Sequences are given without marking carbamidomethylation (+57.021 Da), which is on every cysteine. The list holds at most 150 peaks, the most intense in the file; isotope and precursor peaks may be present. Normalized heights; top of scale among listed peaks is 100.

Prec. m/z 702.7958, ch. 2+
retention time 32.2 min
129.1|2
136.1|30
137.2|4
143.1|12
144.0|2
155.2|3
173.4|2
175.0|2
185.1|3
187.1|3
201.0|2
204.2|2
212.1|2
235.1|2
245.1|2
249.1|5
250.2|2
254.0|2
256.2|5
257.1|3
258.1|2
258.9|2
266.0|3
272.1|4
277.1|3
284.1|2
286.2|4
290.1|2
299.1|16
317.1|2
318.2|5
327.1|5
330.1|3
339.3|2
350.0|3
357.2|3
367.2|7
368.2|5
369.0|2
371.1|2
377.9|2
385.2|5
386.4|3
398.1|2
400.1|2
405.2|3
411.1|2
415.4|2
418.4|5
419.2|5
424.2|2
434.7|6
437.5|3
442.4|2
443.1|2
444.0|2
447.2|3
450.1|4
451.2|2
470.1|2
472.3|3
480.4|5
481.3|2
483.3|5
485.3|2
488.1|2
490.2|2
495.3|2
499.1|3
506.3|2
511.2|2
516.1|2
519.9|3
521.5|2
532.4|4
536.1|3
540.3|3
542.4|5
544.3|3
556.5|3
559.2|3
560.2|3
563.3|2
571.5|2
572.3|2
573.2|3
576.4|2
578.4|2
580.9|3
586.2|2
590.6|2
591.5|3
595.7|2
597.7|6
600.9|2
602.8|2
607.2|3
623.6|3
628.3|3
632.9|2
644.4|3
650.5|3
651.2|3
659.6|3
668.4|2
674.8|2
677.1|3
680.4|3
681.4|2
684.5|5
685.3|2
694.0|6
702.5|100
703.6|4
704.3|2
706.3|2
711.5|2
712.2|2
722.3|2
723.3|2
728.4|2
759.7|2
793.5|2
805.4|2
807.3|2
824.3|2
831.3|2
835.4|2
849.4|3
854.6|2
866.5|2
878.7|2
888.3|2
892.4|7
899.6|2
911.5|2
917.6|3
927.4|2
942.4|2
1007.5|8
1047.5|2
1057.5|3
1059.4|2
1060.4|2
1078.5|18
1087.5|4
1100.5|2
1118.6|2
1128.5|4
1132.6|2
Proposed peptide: YYADGEDAYAMK(+8)
Match probability: 0.99
Competing matches: -
Calculated mass: 1403.5795 Da; Precursor error: -1.7 ppm; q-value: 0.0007
Fragment assignments: y_1 = 155.2, y_2 = 286.2, a_2 = 299.1, b_2 = 327.1, y_3 = 357.2, y_7++ = 418.4, a_4 = 485.3, b_4-H2O = 495.3, p-H2O++ = 694.0, y_6 = 706.3, y_7 = 835.4, y_8 = 892.4, y_9 = 1007.5, y_10 = 1078.5

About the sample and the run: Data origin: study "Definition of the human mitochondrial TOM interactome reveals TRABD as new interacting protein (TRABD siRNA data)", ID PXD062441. This one is from Homo sapiens. Recorded for this sample: strain: HEK293 Flp-In T-REx; material: whole cell lysate; medium: SILAC DMEM high glucose with 10% dialyzed FBS; time: 72 h after siRNA transfection; silac mix: TRABD siRNA versus non-targeting siRNA. Digestion protease: trypsin. Peptides were fragmented with HCD and the spectra were recorded on Orbitrap Ascend. MS2 resolution: low (0.5 m/z tolerance).